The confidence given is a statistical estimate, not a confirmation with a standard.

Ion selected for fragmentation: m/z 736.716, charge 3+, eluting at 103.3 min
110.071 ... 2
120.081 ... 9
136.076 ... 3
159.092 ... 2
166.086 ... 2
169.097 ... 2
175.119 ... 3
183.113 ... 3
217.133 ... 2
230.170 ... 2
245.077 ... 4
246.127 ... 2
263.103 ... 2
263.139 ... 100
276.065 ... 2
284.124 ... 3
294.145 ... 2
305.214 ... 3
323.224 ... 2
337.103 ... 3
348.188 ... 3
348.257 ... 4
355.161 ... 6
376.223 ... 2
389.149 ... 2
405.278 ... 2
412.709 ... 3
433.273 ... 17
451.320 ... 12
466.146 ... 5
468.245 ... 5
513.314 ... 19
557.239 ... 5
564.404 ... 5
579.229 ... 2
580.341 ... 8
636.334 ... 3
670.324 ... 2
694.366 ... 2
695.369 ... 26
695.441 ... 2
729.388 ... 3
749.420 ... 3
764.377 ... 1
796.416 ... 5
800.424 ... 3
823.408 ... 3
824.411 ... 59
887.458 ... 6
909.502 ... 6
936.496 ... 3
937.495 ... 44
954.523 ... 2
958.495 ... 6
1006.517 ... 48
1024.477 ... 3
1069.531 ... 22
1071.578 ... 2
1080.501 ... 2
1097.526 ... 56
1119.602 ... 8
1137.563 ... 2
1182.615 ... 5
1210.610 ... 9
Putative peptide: DPAALPALC(cam)DLLASATDPQIR
P(correct): 0.90
Calculated mass: 2207.1256 Da | Backbone bonds with an ion: 13 of 20 | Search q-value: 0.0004 | Protein: Importin 4 (Predicted), isoform CRA_b (Ipo4, A6KH24) | Species: Rattus norvegicus | Order not shown by the fragments: D1-A3, P6-A7, C9-D10, T16-D17, P18-I20
Assignments:
- 513.314: y4
- 887.458: y8
- 958.495: y9
- 355.161: b4
- 468.245: b5
- 1024.477: b10
- 175.119: y1
- 749.420: b8
- 800.424: y7
- 284.124: b3
- 636.334: b7
- 729.388: y6
- 1071.578: y10
- 1137.563: b11

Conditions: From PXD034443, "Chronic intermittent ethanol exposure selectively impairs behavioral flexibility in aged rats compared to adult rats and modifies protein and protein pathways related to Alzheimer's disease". The origin of the sample is Rattus norvegicus. Conditions of this sample: material: hippocampus; time: young adult (8 weeks old at start); tmt mix: ethanol gavage and water gavage rats; fraction: 23. Digestion: trypsin. Acquisition instrument: Q Exactive HF.